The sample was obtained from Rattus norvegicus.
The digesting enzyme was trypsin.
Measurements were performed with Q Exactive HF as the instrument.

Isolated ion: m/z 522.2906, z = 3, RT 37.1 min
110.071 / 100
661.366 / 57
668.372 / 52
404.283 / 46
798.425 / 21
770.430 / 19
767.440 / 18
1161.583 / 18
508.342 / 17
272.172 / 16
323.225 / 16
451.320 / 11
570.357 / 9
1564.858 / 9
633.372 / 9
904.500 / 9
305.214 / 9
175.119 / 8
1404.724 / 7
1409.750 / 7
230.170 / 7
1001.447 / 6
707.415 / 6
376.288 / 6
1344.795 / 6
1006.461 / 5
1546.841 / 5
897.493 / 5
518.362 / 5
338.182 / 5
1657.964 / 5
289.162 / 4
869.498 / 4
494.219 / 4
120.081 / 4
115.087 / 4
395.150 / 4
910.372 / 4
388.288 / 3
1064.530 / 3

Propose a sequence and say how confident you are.
[+304.2071]-VPC[+57.0215]HVC[+57.0215]GK[+304.2071]
Estimated confidence: 99%

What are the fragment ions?
  110.071 imm(H)
  305.214 intact tag
  376.288 a1
  395.150 internal PC[+57.0215]H
  404.283 b1
  451.320 y1
  494.219 internal PC[+57.0215]HV
  508.342 y2
  633.372 a3
  661.366 b3
  668.372 y3
  767.440 y4
  770.430 a4
  798.425 b4
  869.498 a5
  897.493 b5
  904.500 y5
  1064.530 y6
  1161.583 y7
  1564.858 precursor

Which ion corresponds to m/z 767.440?
The peak at m/z 767.440 is the ion y4, which here means the last 4 residues (VCGK), charge 1+.